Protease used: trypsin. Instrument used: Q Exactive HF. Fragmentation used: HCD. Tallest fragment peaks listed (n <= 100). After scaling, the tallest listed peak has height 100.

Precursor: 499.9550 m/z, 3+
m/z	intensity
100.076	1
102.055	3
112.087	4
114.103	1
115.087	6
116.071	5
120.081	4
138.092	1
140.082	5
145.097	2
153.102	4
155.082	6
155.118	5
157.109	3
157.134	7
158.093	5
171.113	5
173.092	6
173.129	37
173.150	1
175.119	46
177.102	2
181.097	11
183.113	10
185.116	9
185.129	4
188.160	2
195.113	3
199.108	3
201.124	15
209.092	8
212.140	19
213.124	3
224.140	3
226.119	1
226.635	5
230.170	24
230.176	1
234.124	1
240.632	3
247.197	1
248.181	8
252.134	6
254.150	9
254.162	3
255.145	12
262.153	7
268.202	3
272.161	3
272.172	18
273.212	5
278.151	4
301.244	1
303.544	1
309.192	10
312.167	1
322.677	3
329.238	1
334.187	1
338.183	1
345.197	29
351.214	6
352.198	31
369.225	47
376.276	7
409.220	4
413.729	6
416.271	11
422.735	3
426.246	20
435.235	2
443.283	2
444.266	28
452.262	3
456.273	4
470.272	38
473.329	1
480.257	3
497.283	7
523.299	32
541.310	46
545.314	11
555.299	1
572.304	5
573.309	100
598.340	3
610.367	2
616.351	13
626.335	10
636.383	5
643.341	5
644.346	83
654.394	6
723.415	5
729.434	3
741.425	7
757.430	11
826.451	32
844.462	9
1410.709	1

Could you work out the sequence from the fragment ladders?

The precursor's neutral mass is 1496.843 Da, given m/z 499.9550 and charge 3+.

The y ladder begins at 19.018 (water plus a proton) and is read from the C-terminus:
y1 175.119: +156.101 = R
y2 272.172: +97.053 = P
y3 369.225: +97.053 = P
y4 470.272: +101.047 = T
y5 541.310: +71.038 = A
y6 654.394: +113.084 = L/I
y7 741.425: +87.031 = S
How far from the last y ion to MH+? 756.43 = a stretch that the mass alone does not identify

b series | from N-terminus | start H+ (1.007):
b1 345.197: +344.190 = D with the terminal +229.16
b2 444.266: +99.069 = V
b3 573.309: +129.043 = E
b4 644.346: +71.037 = A
b5 757.430: +113.084 = L/I
b6 844.462: +87.032 = S

For the matched peptide, [+229.1629]-DVEALSLATPPR, the calculated mass is 1496.840 Da. The ladders do not distinguish L from I.

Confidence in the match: 0.99
Ions assigned: y1 175.119, y2 272.172, y3 369.225, y3++ 185.116, y4 470.272, y5 541.310, y6 654.394, y7 741.425, b1 345.197, b2 444.266, b3 573.309, b4 644.346, b5 757.430, b6 844.462, y1-H2O 157.109, y1-NH3 158.093, y2-H2O 254.162, y2-NH3 255.145, y3-H2O 351.214, y3-NH3 352.198, y4-H2O 452.262, y4-H2O++ 226.635, y5-H2O 523.299, y5-H2O++ 262.153, y6-H2O 636.383, y7-H2O 723.415, b3-H2O 555.299, b4-H2O 626.335, b6-H2O 826.451, a2 416.271, a3 545.314, a4 616.351, a5 729.434, internal AT-CO 145.097, internal AT-H2O 155.082, internal AL-CO 157.134, internal TP-CO 171.113, internal AT 173.092, internal LS-CO 173.129, internal TP-H2O 181.097, internal LS-H2O 183.113, internal AL 185.129, internal PP 195.113, internal TP 199.108, internal LS 201.124, internal ALS-H2O 254.150, internal ALS 272.161, E immonium 102.055, R-NH3 immonium 112.087, tag ion 230.170